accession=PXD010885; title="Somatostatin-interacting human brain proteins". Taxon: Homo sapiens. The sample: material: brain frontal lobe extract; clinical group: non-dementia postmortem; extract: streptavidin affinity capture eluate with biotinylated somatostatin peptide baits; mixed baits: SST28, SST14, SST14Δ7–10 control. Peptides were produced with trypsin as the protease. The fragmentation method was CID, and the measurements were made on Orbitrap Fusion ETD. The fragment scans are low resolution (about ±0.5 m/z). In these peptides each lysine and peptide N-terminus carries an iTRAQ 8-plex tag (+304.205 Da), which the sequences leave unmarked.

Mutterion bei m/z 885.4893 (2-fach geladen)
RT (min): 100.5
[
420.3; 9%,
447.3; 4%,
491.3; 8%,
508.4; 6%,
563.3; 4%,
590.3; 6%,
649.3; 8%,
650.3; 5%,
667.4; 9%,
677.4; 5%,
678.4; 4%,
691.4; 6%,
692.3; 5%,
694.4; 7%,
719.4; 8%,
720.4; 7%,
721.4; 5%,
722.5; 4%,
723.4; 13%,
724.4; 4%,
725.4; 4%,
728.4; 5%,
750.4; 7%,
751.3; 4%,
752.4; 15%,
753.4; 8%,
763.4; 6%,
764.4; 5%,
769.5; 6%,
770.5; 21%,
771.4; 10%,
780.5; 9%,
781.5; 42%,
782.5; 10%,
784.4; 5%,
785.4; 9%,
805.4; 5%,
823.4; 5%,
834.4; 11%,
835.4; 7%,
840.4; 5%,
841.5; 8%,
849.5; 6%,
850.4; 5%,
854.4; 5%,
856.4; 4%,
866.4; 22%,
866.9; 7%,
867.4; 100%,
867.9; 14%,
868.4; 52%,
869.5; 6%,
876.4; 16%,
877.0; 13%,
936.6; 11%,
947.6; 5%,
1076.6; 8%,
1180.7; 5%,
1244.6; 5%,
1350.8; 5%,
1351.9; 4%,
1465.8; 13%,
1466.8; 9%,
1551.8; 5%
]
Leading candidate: DAVEDLESVGK
Probability: 99%
PTMs: only the fixed ones; Elemental formula: C62[13C]14H128N18[15N]2O27; Bonds covered: 7 of 10; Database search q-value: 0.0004; From protein: Dermcidin (DCD, P81605); Measured neutral mass: 1768.964 Da; Order not shown by the fragments: A2-V3, S8-V9, G10-K11
Ion assignments: 876.4 parent-H2O++, 834.4 b5, 936.6 y6, 420.3 b1, 1076.6 b7, 719.4 b4, 694.4 y4, 835.4 b5 M+1, 508.4 y2, 590.3 b3, 691.4 a4, 805.4 y5-H2O, 947.6 b6, 823.4 y5, 1244.6 b9-H2O, 677.4 y4-NH3, 1350.8 y10, 1180.7 y8, 1351.9 y10 M+1